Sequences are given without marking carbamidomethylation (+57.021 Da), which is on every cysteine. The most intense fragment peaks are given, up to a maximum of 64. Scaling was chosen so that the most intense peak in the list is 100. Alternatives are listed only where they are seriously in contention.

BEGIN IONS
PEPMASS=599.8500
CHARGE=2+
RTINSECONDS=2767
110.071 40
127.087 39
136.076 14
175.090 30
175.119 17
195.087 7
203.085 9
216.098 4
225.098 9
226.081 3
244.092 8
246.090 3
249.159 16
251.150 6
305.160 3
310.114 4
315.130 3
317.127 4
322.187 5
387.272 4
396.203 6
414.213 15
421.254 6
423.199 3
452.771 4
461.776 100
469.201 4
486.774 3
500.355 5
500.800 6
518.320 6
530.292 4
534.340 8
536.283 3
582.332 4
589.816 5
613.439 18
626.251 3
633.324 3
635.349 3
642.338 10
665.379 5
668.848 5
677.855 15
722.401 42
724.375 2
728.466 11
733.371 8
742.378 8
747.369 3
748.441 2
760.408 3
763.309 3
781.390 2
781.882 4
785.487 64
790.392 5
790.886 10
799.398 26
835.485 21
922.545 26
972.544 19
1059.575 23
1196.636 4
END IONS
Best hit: YLHGDLIVIR
Estimated probability: 99%
Other possibilities: none
Elemental formula: C56H91N15O14 | Share of listed intensity explained: 48% | Species: Homo sapiens | Neutral mass: 1197.685 Da | Residues the ladder does not order: V8-I9
What each peak is:
461.78: y8++
785.49: y7
110.07: Imm-H
922.55: y8
613.44: y5
175.12: y1
249.16: a2
414.21: b3
136.08: Imm-Y
728.47: y6
195.09: int HG
518.32: y9++
396.20: b3-H2O
251.15: int LH
500.36: y4
310.11: int HGD
452.77: y8-H2O++
387.27: y3
423.20: int LHGD
Looks chimeric with: AMNEASHSHLGMLVFR, 3+, precursor 600.63. Ions: b2 203.09, b3 317.13, y2 322.19, y3 421.25, y4 534.34, y5 665.38, y6 722.40, y7 835.49, y8 972.54, y9 1059.58, y10 1196.64

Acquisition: Species: Homo sapiens. The sample was digested using trypsin. The fragmentation method was HCD.